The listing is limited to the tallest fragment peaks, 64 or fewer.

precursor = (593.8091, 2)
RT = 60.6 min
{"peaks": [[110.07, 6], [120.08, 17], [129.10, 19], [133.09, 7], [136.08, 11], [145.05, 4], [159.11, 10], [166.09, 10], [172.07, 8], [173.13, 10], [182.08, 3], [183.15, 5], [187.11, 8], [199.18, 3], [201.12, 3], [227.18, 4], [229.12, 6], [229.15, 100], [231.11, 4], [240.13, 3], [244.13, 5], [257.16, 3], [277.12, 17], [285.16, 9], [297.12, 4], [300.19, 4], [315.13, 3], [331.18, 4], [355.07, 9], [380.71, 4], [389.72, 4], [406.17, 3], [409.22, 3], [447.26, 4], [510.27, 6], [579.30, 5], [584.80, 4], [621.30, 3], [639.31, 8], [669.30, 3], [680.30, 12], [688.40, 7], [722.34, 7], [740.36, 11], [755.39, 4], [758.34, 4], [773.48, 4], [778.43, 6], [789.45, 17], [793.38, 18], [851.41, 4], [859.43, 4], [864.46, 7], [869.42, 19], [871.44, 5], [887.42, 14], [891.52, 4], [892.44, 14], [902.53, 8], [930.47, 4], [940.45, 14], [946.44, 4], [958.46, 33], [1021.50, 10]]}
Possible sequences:
  SIAHTETFAPI, 99%
Cleavages seen: 7 of 10 | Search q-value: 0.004 | Protein match: Alpha-aminoadipic semialdehyde dehydrogenase (ALDH7A1, P49419) | Species: Homo sapiens | Residues the ladder does not order: S1-I2, A3-H4, P10-I11
What each peak is: 229.15 = y2, 300.19 = y3, 447.26 = y4, 201.12 = b2, 409.22 = b4, 510.27 = b5, 639.31 = b6, 740.36 = b7, 887.42 = b8, 958.46 = b9, 621.30 = b6-H2O, 722.34 = b7-H2O, 869.42 = b8-H2O, 940.45 = b9-H2O, 173.13 = a2, 859.43 = a8, 930.47 = a9, 584.80 = prec-H2O++, 110.07 = immonium H, 120.08 = immonium F

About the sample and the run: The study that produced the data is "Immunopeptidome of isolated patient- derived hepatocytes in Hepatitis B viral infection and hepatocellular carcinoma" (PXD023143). Sample origin: Homo sapiens. The sample: extract: HLA-I bound peptides (immunoprecipitation). Measurement was carried out with no protease digestion. MS2 spectra: HCD, acquired on Orbitrap Fusion Lumos.